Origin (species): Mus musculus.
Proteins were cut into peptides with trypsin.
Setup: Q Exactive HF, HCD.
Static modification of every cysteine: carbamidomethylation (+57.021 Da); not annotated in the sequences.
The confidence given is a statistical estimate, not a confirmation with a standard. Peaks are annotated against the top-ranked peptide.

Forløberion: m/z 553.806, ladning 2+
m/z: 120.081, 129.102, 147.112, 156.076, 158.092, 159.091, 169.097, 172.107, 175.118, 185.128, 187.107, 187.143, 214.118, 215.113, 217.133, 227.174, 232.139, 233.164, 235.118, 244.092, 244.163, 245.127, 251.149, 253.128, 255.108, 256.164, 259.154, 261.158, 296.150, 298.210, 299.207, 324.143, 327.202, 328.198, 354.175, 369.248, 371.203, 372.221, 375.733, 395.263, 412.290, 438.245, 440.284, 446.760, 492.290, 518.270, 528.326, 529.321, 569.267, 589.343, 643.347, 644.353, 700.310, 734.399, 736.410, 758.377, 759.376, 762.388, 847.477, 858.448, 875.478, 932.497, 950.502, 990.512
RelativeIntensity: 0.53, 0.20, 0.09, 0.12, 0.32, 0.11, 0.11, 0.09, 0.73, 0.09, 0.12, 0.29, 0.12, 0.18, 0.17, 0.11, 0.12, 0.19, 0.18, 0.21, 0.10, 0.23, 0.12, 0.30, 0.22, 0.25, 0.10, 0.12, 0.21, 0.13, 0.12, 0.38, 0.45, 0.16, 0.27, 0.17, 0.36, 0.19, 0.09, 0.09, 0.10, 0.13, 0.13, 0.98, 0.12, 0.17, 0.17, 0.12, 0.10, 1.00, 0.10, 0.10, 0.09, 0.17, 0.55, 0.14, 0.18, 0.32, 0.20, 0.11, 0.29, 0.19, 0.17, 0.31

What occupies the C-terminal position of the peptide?
Residue: arginine (R).

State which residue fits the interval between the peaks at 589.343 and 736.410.
The two peaks differ by 147.067; this matches phenylalanine (F), residue mass 147.068.

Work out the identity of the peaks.
175.118 y1 +R, 232.139 y2 +G, 492.290 y4 +FL, 589.343 y5 +P, 736.410 y6 +F, 446.760 y7++ +R, 371.203 b3 +VDR, 518.270 b4 +F, 762.388 b6 +PF, 875.478 b7 +L, 438.245 b7++, 932.497 b8 +G, 158.092 y1-NH3, 215.113 y2-NH3, 328.198 y3-NH3, 990.512 y8-NH3, 354.175 b3-NH3, 858.448 b7-NH3, 187.107 a2, 734.399 a6, 847.477 a7, 217.133 internal-FP-CO, 233.164 internal-FL-CO, 245.127 internal-FP, 261.158 internal-FL, 120.081 immonium F

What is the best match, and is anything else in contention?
{"VDRFPFLGR": 0.99}

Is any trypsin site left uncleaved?
The peptide has 1, after R3.